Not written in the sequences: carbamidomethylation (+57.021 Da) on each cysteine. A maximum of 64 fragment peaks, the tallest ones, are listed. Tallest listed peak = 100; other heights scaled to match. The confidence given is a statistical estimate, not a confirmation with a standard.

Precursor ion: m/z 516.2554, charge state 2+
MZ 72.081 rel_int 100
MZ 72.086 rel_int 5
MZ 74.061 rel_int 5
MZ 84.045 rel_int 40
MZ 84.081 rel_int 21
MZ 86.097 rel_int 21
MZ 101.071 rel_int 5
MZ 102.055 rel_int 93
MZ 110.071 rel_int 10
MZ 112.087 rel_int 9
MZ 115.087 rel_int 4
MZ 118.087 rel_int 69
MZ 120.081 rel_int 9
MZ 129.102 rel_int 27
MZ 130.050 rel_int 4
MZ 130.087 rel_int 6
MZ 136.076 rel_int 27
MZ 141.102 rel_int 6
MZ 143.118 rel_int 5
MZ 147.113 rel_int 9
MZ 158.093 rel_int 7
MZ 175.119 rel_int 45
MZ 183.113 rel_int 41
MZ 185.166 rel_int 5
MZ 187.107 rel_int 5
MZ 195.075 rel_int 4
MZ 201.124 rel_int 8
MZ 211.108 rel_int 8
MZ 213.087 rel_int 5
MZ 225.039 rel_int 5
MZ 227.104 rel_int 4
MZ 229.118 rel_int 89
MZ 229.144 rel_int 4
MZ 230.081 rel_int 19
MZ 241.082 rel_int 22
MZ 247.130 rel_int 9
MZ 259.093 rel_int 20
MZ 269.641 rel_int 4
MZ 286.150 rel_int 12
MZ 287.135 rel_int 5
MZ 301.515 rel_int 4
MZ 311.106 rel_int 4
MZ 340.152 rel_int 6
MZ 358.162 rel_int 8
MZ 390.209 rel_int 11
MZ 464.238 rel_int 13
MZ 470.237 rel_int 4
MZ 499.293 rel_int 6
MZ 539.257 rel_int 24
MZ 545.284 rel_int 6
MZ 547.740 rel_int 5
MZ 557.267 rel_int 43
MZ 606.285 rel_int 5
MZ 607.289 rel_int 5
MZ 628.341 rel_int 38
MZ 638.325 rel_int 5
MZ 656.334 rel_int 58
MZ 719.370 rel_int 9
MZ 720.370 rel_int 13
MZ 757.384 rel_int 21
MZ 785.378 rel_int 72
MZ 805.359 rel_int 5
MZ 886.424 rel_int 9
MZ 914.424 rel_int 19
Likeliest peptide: REPSSVEEV (99%)
Mods: none | Molecular formula: C42H70N12O18 | Calculated monoisotopic mass: 1030.4931 Da | Mass error: +3.0 ppm | Share of listed intensity explained: 65% | Cleavages seen: 6 of 8 | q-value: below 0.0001 | Protein match: DNA-directed RNA polymerase subunit beta (rpoB, A0ABY6IC83) | Location: 1152-1160 | Species: Streptomyces peucetius | Observed mass: 1030.496 Da
Annotation: 118.087: y1 +V, 247.130: y2 +E, 286.150: b2 +RE, 470.237: b4 +PS, 557.267: b5 +S, 656.334: b6 +V, 785.378: b7 +E, 914.424: b8 +E, 229.118: y2-H2O, 358.162: y3-H2O, 539.257: b5-H2O, 638.325: b6-H2O, 628.341: a6, 757.384: a7, 886.424: a8, 187.107: internal SV, 227.104: internal EP, 241.082: internal EE-H2O, 259.093: internal EE, 72.081: imm(V), 84.045: imm(E-H2O), 102.055: imm(E), 112.087: imm(R-NH3)

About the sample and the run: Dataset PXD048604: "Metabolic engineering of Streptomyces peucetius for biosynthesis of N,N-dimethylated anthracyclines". The sample is from Streptomyces peucetius subsp. caesius. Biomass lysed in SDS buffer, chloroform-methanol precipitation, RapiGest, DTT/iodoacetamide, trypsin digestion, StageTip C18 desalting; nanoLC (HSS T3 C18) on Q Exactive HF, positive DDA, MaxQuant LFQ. Protein digestion was performed with trypsin. Spectra from Q Exactive HF, fragmentation method HCD.